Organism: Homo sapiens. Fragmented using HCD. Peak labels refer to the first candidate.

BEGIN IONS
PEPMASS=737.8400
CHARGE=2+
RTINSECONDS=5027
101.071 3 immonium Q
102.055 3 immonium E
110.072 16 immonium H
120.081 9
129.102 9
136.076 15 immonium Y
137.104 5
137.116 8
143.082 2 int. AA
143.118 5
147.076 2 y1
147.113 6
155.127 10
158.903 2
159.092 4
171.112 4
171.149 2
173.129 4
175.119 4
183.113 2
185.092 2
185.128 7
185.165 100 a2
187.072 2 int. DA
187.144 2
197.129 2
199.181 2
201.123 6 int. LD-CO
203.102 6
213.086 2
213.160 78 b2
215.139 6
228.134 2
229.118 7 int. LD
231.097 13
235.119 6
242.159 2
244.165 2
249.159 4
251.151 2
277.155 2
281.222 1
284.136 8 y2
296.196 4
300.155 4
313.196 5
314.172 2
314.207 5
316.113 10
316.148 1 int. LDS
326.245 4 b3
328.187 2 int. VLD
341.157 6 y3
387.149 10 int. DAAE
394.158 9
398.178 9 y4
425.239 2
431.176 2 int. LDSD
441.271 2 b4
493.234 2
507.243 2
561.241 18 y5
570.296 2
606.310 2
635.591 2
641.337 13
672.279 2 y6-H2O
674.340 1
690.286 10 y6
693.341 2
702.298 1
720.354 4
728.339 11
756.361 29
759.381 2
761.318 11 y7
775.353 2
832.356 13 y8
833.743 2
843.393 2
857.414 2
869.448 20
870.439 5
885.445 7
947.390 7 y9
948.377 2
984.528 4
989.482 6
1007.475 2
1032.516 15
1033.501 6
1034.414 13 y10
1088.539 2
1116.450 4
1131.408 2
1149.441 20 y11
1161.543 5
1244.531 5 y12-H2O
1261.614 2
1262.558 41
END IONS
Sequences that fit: {"IVLDSDAAEYGGHQ": "90%"}
PTMs: none; Calculated mass: 1473.6736 Da; Precursor mass error: -5.5 ppm; Matched intensity: 50%; Observed mass: 1473.665 Da